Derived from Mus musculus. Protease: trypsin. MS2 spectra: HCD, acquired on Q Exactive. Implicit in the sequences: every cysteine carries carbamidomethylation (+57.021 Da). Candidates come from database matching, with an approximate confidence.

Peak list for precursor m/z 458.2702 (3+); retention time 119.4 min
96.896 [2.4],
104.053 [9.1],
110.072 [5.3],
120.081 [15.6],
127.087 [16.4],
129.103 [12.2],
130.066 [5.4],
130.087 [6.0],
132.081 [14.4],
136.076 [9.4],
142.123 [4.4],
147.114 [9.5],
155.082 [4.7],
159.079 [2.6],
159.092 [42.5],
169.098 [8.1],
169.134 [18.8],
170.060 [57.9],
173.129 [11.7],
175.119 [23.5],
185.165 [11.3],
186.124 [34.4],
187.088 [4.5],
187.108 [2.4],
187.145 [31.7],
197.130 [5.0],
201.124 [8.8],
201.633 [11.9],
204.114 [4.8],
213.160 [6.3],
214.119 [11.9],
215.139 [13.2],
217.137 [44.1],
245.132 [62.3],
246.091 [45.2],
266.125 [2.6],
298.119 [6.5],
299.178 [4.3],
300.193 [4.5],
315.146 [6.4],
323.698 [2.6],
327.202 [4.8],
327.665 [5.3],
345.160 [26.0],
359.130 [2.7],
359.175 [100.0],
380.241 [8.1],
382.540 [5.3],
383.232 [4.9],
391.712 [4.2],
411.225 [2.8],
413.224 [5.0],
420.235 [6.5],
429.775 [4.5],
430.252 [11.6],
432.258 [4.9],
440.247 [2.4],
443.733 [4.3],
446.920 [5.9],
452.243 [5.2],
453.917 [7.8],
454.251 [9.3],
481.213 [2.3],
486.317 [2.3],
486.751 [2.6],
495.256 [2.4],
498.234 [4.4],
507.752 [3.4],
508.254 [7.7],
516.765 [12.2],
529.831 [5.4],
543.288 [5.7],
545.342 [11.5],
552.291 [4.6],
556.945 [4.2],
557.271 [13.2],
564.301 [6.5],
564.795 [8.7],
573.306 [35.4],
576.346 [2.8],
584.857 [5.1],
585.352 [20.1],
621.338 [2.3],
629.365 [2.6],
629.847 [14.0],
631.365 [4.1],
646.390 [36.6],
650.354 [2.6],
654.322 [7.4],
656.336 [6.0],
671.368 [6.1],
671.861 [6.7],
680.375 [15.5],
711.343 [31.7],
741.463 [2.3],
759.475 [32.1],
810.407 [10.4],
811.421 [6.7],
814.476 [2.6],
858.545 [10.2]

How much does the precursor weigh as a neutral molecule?
Mass (neutral) 1371.789 Da, computed as (m/z − 1.00728) × 3.

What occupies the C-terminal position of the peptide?
Lysine, symbol K.

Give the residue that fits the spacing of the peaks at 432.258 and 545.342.
Taking the difference yields 113.084, in agreement with leucine or isoleucine (L/I), residue mass 113.084.

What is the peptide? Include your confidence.
WQSLVLTIREK
ID confidence: 0.99

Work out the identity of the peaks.
| m/z | ion |
|---|---|
| 147.114 | y1+ |
| 432.258 | y3+ |
| 545.342 | y4+ |
| 646.390 | y5+ |
| 323.698 | y5++ |
| 759.475 | y6+ |
| 380.241 | y6++ |
| 858.545 | y7+ |
| 429.775 | y7++ |
| 486.317 | y8++ |
| 529.831 | y9++ |
| 315.146 | b2+ |
| 129.103 | y1-H2O+ |
| 130.087 | y1-NH3+ |
| 629.365 | y5-NH3+ |
| 741.463 | y6-H2O+ |
| 584.857 | y10-H2O++ |
| 585.352 | y10-NH3++ |
| 298.119 | b2-NH3+ |
| 498.234 | b4-NH3+ |
| 159.092 | imm W |

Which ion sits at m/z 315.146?
Peak m/z 315.146 -> b2+: the first 2 residues (WQ), charge 1+.

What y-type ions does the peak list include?
y1, y3, y4, y5, y6, y7, y8 and y9.